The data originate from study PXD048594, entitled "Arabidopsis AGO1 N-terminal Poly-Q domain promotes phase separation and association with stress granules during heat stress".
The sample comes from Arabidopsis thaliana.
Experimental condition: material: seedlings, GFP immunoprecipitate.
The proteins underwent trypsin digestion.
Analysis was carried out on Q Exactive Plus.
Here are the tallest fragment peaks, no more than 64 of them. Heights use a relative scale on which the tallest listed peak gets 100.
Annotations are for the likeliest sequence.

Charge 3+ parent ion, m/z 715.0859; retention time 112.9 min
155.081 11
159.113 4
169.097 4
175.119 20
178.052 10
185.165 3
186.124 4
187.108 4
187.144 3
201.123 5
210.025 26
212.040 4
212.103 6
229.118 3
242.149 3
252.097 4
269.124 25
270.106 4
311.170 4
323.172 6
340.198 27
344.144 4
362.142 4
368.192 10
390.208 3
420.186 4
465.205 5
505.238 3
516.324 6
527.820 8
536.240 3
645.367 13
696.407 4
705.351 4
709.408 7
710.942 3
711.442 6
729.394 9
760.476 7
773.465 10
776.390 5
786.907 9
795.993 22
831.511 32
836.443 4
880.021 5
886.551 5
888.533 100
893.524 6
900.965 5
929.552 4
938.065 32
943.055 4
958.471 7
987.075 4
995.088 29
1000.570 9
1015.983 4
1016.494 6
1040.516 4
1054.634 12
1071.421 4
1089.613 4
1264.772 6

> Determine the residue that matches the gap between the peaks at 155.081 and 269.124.
The distance between the peaks is 114.043, which fits the residue mass of asparagine (N), 114.043.

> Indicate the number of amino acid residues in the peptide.
Its length is 20 residues.

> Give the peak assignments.
175.119: y1+ | 516.324: y4+ | 645.367: y5+ | 773.465: y6+ | 886.551: y7+ | 1054.634: y9+ | 527.820: y9++ | 1264.772: y11+ | 710.942: y12++ | 760.476: y13++ | 795.993: y14++ | 831.511: y15++ | 888.533: y16++ | 938.065: y17++ | 995.088: y18++ | 155.081: b2+ | 269.124: b3+ | 368.192: b4+ | 1089.613: b11+ | 880.021: y16-NH3++ | 929.552: y17-NH3++ | 252.097: b3-NH3+ | 465.205: b5-NH3+ | 536.240: b6-NH3+ | 340.198: a4+ | 709.408: prec-NH3+++ | 169.097: int. PA | 212.103: int. PN | 242.149: int. AAV | 311.170: int. PNV

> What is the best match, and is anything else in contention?
GPNVNAAVRPLPALKENVKR (confidence 99%)

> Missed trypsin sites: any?
2 altogether: after K15 and K19.

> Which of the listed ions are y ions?
y1, y4, y5, y6, y7, y9, y11, y12, y13, y14, y15, y16, y17 and y18.